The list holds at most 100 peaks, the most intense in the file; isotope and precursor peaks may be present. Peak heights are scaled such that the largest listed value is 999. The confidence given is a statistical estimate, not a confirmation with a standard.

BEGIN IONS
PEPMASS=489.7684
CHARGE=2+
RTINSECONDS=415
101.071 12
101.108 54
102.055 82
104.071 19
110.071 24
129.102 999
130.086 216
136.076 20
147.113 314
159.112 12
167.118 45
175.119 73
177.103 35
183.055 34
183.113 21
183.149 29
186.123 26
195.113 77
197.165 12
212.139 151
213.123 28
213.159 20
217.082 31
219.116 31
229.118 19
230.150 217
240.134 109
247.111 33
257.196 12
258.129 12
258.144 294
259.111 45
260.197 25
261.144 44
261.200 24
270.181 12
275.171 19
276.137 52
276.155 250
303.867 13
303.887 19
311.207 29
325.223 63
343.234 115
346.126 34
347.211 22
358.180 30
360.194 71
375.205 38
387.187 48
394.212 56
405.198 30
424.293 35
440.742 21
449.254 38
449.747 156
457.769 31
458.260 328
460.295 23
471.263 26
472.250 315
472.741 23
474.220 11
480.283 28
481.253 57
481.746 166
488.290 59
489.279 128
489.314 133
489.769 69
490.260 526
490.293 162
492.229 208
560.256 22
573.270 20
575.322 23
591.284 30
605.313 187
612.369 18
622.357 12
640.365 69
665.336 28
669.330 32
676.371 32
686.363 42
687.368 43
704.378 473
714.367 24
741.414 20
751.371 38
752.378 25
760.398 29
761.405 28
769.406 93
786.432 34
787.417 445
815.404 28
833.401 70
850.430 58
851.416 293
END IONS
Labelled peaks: 101.07 -> Imm-Q; 101.11 -> a1; 102.06 -> Imm-E; 129.10 -> y1-H2O; 130.09 -> y1-NH3; 147.11 -> y1; 258.14 -> y2-NH3; 275.17 -> y2; 457.77 -> prec-CH4SO^2; 458.26 -> y4-NH3; 481.25 -> prec-NH3^2; 489.77 -> prec^2; 573.27 -> b5-H2O; 591.28 -> b5; 640.37 -> b6-CH4SO; 676.37 -> a6; 686.36 -> b6-H2O; 687.37 -> y6-CH4SO; 704.38 -> b6; 751.37 -> y6; 752.38 -> y6 iso1; 786.43 -> y7-CH4SO; 815.40 -> b7-NH3; 833.40 -> y7-NH3; 850.43 -> y7
Rank 1: KVEM[Oxidation]SIQK
Reliability: 80%
Probably co-isolated: KM[Oxidation]VISEEK, 2+, precursor 490.26. Ions: 276.14 -> b2; 276.16 -> y2; 375.21 -> b3; 405.20 -> y3; 488.29 -> b4; 492.23 -> y4; 575.32 -> b5; 605.31 -> y5; 851.42 -> y7

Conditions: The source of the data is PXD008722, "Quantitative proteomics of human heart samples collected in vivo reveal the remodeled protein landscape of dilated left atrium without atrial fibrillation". organism=Homo sapiens. The proteins had been digested by trypsin. Recorded with HCD fragmentation (instrument: Q Exactive).